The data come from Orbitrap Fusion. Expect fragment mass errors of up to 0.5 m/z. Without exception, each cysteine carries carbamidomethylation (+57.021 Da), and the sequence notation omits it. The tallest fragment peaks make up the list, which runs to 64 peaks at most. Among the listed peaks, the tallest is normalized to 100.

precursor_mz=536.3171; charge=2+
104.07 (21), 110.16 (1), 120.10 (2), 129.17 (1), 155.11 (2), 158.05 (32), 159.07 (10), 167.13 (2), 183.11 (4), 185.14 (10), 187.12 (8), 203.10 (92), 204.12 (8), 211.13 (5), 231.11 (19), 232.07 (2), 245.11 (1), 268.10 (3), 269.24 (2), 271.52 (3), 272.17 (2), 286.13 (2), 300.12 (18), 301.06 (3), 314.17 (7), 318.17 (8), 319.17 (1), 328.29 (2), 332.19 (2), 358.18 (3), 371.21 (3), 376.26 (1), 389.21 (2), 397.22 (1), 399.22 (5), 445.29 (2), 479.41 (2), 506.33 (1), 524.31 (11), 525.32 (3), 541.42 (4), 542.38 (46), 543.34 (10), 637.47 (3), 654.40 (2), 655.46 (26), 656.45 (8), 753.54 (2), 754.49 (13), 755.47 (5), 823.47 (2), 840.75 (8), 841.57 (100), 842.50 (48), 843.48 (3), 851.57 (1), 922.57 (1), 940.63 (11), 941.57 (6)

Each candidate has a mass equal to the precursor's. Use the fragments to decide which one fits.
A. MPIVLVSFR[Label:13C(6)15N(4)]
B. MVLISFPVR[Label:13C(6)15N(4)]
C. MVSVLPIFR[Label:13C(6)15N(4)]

(C)

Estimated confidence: firm
Peak assignments: 841.57: y_7, 203.10: a_2, 842.50: y_7 M+1, 542.38: y_4, 655.46: y_5, 231.11: b_2, 300.12: b_3-H2O, 754.49: y_6, 524.31: y_4-H2O, 940.63: y_8, 185.14: y_1, 543.34: y_4 M+1, 656.45: y_5 M+1, 318.17: b_3, 314.17: y_2-H2O, 941.57: y_8 M+1, 399.22: b_4-H2O, 755.47: y_6 M+1, 637.47: y_5-H2O, 332.19: y_2, 120.10: Imm-F, 328.29: y_5 2+, 445.29: y_3